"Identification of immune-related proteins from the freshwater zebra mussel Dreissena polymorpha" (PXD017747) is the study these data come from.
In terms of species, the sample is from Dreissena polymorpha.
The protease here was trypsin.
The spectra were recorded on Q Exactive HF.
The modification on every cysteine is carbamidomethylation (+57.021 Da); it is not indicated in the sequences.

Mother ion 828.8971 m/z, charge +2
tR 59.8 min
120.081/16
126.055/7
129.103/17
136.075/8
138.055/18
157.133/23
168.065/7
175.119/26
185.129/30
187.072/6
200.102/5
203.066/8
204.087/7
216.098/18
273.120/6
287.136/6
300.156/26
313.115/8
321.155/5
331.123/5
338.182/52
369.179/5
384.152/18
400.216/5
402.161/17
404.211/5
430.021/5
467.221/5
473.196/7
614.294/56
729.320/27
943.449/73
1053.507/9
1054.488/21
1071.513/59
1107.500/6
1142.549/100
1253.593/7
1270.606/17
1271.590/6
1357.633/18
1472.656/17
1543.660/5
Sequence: IADSQAQITDFEYR (confidence 99%)
Modifications: none | Elemental formula: C72H109N19O26 | Calculated mass: 1655.7791 Da | Error: +0.3 ppm | Explained intensity: 85% | Source protein: Cadherin (DPMN_007529, A0A9D4MXI7) | Species: Dreissena polymorpha | Precursor neutral mass: 1655.780 Da
What each peak is: y1 at 175.119; y2 at 338.182; y3 at 467.221; y4 at 614.294; y5 at 729.320; y7 at 943.449; y8 at 1071.513; y9 at 1142.549; y10 at 1270.606; y11 at 1357.633; y12 at 1472.656; b2 at 185.129; b3 at 300.156; y2-NH3 at 321.155; y8-H2O at 1053.507; y8-NH3 at 1054.488; y10-NH3 at 1253.593; b4-H2O at 369.179; a2 at 157.133; internal AD at 187.072; internal QA at 200.102; internal DS at 203.066; internal SQ at 216.098; internal SQA at 287.136; internal DSQ-H2O at 313.115; internal DSQ at 331.123; internal ADSQ at 402.161; imm(F) at 120.081; imm(Y) at 136.075